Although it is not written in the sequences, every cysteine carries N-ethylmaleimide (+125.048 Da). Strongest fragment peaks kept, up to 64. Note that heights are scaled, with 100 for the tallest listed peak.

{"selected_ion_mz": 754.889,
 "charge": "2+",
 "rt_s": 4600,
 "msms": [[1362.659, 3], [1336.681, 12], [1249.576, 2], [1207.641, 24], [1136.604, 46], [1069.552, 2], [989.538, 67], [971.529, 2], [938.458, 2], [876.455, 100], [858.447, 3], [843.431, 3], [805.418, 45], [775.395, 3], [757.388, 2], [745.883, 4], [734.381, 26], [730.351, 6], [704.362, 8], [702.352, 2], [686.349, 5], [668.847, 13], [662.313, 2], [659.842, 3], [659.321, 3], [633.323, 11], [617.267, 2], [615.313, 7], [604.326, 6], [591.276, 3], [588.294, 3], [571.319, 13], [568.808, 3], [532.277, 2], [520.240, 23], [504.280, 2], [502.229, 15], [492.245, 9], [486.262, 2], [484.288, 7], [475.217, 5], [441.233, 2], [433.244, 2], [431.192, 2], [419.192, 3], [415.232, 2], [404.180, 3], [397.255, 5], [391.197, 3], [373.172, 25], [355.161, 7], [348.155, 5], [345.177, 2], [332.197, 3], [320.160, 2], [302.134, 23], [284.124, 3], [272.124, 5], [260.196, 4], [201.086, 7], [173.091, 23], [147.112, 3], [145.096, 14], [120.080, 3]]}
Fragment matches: 147.112: y1 +K, 260.196: y2 +L, 397.255: y3 +H, 484.288: y4 +S, 571.319: y5 +S, 734.381: y6 +Y, 805.418: y7 +A, 876.455: y8 +A, 989.538: y9 +I, 1136.604: y10 +F, 568.808: y10 2+, 1207.641: y11 +A, 604.326: y11 2+, 1336.681: y12 +E, 668.847: y12 2+, 173.091: b2 +TA, 302.134: b3 +E, 373.172: b4 +A, 520.240: b5 +F, 633.323: b6 +I, 704.362: b7 +A, 775.395: b8 +A, 938.458: b9 +Y, 1249.576: b12 +SSH, 1362.659: b13 +L, 858.447: y8-H2O, 971.529: y9-H2O, 486.262: y9-H2O 2+, 659.842: y12-H2O 2+, 284.124: b3-H2O, 355.161: b4-H2O, 502.229: b5-H2O, 615.313: b6-H2O, 686.349: b7-H2O, 757.388: b8-H2O, 145.096: a2, 345.177: a4, 492.245: a5, 745.883: precursor-H2O 2+, 201.086: internal-AE, 272.124: internal-AEA, 332.197: internal-AFI, 348.155: internal-EAF, 419.192: internal-AEAF, 120.080: F immonium
Peptide matches:
1. TAEAFIAAYSSHLK: very high, 99%
Intensity explained: 92% | Precursor neutral mass: 1507.763 Da | Specificity: one end was not made by the enzyme | Order not shown by the fragments: T1-A2

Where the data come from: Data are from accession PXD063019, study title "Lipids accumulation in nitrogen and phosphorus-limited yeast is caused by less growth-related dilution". Species listed for the study: Yarrowia lipolytica and Rhodotorula toruloides. The protein sample was treated with trypsin for digestion. Tandem mass spectra were obtained by HCD.